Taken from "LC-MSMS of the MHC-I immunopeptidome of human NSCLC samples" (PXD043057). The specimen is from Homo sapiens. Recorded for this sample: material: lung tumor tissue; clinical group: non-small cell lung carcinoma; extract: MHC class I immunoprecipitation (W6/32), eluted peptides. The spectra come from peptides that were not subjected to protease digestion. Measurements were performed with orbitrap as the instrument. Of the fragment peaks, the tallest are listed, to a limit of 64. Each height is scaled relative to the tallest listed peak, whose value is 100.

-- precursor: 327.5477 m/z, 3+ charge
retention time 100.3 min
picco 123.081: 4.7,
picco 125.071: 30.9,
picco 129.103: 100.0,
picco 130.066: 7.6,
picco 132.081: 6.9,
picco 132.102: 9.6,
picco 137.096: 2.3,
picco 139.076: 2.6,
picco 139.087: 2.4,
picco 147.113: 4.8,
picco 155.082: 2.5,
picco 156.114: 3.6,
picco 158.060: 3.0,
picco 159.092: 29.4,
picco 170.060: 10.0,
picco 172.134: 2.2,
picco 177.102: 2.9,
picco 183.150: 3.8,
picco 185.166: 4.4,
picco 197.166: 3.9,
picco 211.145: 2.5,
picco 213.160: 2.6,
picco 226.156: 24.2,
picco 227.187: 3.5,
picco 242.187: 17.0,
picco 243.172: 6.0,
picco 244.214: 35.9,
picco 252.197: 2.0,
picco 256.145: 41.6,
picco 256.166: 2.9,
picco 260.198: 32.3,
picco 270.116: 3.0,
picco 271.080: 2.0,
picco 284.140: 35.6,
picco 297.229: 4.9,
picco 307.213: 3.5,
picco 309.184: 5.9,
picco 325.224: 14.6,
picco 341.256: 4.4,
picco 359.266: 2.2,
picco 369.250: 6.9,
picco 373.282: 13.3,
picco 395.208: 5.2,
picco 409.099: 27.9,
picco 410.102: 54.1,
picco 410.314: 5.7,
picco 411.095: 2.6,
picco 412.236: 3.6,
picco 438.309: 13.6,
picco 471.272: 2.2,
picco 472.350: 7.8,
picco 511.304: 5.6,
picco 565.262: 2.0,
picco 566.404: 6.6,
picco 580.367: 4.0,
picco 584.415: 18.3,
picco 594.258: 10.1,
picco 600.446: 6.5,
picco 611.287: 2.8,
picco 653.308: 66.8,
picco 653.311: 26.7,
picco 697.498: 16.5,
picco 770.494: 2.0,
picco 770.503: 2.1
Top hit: PWPKVLKI
Estimated probability: 0.99
Competing matches: n/a
Mods: none; Chemical formula: C50H81N11O9; Calculated monoisotopic mass: 979.6219 Da; Error: -0.6 ppm; Explained intensity: 33%; From protein: Protein 4.1 (EPB41, P11171)
Assignments:
- 132.102: y1+
- 159.092: imm(W)
- 242.187: y2-H2O+
- 243.172: y2-NH3+
- 256.145: a2+
- 260.198: y2+
- 284.140: b2+
- 325.224: internal PKV
- 341.256: internal KVL
- 373.282: y3+
- 412.236: internal WPK
- 438.309: internal PKVL
- 472.350: y4+
- 511.304: internal WPKV
- 566.404: internal PKVLK
- 600.446: y5+
- 697.498: y6+